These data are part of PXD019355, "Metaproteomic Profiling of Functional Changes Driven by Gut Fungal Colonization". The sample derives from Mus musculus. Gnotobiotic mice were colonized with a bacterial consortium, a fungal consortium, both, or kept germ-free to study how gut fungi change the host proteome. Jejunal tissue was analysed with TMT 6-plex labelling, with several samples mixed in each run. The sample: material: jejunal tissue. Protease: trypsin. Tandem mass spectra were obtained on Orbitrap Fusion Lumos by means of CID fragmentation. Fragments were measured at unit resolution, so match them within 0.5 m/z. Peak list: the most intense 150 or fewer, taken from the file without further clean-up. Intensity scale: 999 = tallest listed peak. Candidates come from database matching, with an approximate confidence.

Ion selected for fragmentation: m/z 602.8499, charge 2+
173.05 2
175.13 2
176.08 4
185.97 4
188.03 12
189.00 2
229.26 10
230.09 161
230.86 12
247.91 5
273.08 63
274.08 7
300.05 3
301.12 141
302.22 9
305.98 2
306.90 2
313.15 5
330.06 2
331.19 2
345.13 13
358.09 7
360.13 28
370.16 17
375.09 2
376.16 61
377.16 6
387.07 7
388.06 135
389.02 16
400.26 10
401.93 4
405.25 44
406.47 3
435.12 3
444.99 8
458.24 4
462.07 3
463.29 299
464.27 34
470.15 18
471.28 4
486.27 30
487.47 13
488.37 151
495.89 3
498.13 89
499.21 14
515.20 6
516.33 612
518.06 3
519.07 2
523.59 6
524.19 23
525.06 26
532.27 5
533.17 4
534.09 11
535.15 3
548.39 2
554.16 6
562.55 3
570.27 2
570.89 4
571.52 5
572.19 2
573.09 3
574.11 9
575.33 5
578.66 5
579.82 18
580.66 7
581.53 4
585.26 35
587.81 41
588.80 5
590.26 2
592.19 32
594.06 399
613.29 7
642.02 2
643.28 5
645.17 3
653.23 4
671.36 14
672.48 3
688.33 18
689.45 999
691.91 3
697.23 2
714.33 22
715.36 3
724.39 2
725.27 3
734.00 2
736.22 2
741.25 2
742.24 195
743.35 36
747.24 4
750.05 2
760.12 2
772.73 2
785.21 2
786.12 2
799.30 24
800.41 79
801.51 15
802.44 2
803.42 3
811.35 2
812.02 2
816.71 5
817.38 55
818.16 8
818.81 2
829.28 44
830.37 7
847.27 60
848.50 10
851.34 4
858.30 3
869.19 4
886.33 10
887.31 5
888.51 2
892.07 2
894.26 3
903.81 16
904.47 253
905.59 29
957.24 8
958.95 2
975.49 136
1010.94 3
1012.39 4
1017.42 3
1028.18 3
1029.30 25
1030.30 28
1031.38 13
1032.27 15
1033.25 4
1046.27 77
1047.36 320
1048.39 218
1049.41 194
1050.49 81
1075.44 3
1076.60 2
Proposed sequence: (tmt)-ASQPESK(tmt)
Confidence: 99%
Modified residues: a TMT 6/10/11-plex tag on the N-terminus and a TMT 6/10/11-plex tag on K7; Molecular formula: C46[13C]8H91N11[15N]2O17; Precursor mass error: -1.0 ppm; Backbone bonds with an ion: 6 of 6; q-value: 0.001; Neutral mass: 1203.685 Da; Specificity: one end was not made by the enzyme; Order not shown by the fragments: none
Ion assignments: 273.08 a1, 301.12 b1, 360.13 a2, 376.16 y1, 377.16 y1 iso1, 388.06 b2, 389.02 b2 iso1, 463.29 y2, 464.27 y2 iso1, 488.37 a3, 498.13 b3-H2O, 516.33 b3, 585.26 a4, 592.19 y3, 594.06 p-H2O^2, 689.45 y4, 714.33 a5, 742.24 b5, 743.35 b5 iso1, 799.30 y5-H2O, 800.41 y5-NH3, 801.51 y5-NH3 iso1, 817.38 y5, 829.28 b6, 830.37 b6 iso1, 904.47 y6, 905.59 y6 iso1